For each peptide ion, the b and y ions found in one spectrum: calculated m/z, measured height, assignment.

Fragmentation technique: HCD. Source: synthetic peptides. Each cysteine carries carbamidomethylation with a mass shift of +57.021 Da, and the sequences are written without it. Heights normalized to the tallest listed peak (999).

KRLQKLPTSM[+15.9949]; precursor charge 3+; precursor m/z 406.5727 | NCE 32
```
166.053/999 <y(1)>
199.647/38 <b(3)^2>
253.085/423 <y(2)>
285.203/51 <b(2)>
327.724/102 <b(5)^2>
354.133/38 <y(3)>
384.266/307 <b(6)^2>
398.287/64 <b(3)>
432.793/64 <b(7)^2>
451.186/115 <y(4)>
483.316/141 <b(8)^2>
526.346/346 <b(4)>
526.832/90 <b(9)^2>
564.270/26 <y(5)>
654.441/218 <b(5)>
767.525/282 <b(6)>
```

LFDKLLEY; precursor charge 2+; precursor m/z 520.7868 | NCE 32
```
182.081/999 <y(1)>
261.160/280 <b(2)>
311.124/90 <y(2)>
376.187/80 <b(3)>
424.208/50 <y(3)>
430.250/20 <b(7)^2>
504.282/450 <b(4)>
537.292/50 <y(4)>
617.366/599 <b(5)>
665.387/130 <y(5)>
730.450/220 <b(6)>
780.414/739 <y(6)>
859.492/170 <b(7)>
927.482/430 <y(7)>
```

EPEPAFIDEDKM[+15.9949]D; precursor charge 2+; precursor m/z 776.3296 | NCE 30
```
134.045/65 <y(1)>
227.103/999 <b(2)>
281.080/376 <y(2)>
356.145/91 <b(3)>
409.175/272 <y(3)>
524.202/311 <y(4)>
598.761/830 <y(10)^2>
671.304/78 <b(6)>
711.808/52 <y(12)^2>
768.272/921 <y(6)>
881.356/779 <y(7)>
1028.424/649 <y(8)>
1099.461/195 <y(9)>
1196.514/636 <y(10)>
```

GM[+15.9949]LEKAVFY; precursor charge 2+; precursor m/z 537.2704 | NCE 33
```
182.081/999 <y(1)>
205.064/320 <b(2)>
318.148/80 <b(3)>
323.665/10 <b(6)^2>
329.150/440 <y(2)>
447.191/130 <b(4)>
575.286/80 <b(5)>
627.350/80 <y(5)>
646.323/320 <b(6)>
745.391/450 <b(7)>
756.393/60 <y(6)>
869.477/100 <y(7)>
892.460/130 <b(8)>
```

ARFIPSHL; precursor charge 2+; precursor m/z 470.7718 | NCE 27
```
132.102/26 <y(1)>
228.146/39 <b(2)>
269.161/285 <y(2)>
293.179/13 <b(5)^2>
356.193/52 <y(3)>
375.214/26 <b(3)>
405.224/454 <b(7)^2>
453.246/221 <y(4)>
488.298/337 <b(4)>
566.330/13 <y(5)>
585.351/65 <b(5)>
672.383/999 <b(6)>
713.398/39 <y(6)>
809.442/65 <b(7)>
```

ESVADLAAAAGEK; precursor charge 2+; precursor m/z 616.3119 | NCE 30
```
147.113/100 <y(1)>
217.082/260 <b(2)>
276.155/30 <y(2)>
316.150/180 <b(3)>
333.177/210 <y(3)>
365.708/20 <y(8)^2>
387.187/50 <b(4)>
404.214/250 <y(4)>
458.740/20 <y(10)^2>
475.251/270 <y(5)>
502.214/60 <b(5)>
508.275/10 <y(11)^2>
546.288/569 <y(6)>
615.298/20 <b(6)>
617.325/999 <y(7)>
730.409/509 <y(8)>
845.436/859 <y(9)>
916.473/979 <y(10)>
1015.542/170 <y(11)>
1102.574/30 <y(12)>
```